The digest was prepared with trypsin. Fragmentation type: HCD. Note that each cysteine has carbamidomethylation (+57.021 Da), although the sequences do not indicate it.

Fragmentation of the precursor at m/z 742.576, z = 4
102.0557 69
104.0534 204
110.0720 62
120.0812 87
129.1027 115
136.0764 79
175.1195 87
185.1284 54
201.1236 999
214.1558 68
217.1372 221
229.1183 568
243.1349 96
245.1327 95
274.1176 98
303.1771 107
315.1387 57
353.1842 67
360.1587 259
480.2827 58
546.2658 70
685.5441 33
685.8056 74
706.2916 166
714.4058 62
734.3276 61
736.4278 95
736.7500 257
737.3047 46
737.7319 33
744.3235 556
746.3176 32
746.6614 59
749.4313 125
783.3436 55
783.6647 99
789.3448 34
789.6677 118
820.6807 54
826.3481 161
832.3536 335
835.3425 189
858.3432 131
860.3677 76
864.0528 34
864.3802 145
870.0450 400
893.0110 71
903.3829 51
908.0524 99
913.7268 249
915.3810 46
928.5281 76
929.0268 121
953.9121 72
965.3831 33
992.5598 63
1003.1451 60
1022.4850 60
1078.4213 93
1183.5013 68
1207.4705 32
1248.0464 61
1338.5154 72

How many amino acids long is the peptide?
24 amino acid residues.

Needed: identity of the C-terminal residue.
That is arginine (R).

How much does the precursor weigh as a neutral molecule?
Evaluating 4 × (m/z − 1.00728) gives 2966.275 Da.

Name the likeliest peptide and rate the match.
DLMLEESDKTHTTKMENEECNEQR
Probability correct: 99%

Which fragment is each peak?
* 102.0557 = imm E
* 104.0534 = imm M
* 110.0720 = imm H
* 175.1195 = y1
* 201.1236 = a2
* 217.1372 = int. LM-CO
* 229.1183 = b2
* 243.1349 = int. LE
* 245.1327 = int. LM
* 303.1771 = y2
* 360.1587 = b3
* 546.2658 = y4
* 685.5441 = y22++++
* 706.2916 = y5
* 746.3176 = y18+++
* 789.3448 = y19+++
* 826.3481 = y13-NH3++
* 832.3536 = y20+++
* 835.3425 = y6
* 870.0450 = y21+++
* 903.3829 = y14++
* 913.7268 = y22+++
* 915.3810 = b8-H2O
* 953.9121 = y15++
* 1078.4213 = y8
* 1183.5013 = y19++
* 1207.4705 = y9
* 1248.0464 = y20++
* 1338.5154 = y10